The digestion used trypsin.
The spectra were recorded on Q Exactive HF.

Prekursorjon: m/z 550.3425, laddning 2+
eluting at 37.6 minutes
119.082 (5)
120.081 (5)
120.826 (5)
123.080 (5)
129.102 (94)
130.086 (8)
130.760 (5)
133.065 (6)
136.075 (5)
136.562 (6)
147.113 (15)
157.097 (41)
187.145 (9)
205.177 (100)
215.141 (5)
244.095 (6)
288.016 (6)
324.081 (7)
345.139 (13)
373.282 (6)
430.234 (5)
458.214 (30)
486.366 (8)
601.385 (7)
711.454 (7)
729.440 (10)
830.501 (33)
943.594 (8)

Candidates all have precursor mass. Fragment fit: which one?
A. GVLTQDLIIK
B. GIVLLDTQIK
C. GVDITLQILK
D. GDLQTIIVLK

A, GVLTQDLIIK. How many b and y ions match? 8 for A, 2 for B, 4 for C and 1 for D.

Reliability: almost certain
Annotation: 129.10 is a2; 130.09 is y1-NH3; 147.11 is y1; 157.10 is b2; 187.15 is int LT-CO; 215.14 is int LT; 244.10 is int QD; 345.14 is int TQD; 373.28 is y3; 486.37 is y4; 601.39 is y5; 729.44 is y6; 830.50 is y7; 943.59 is y8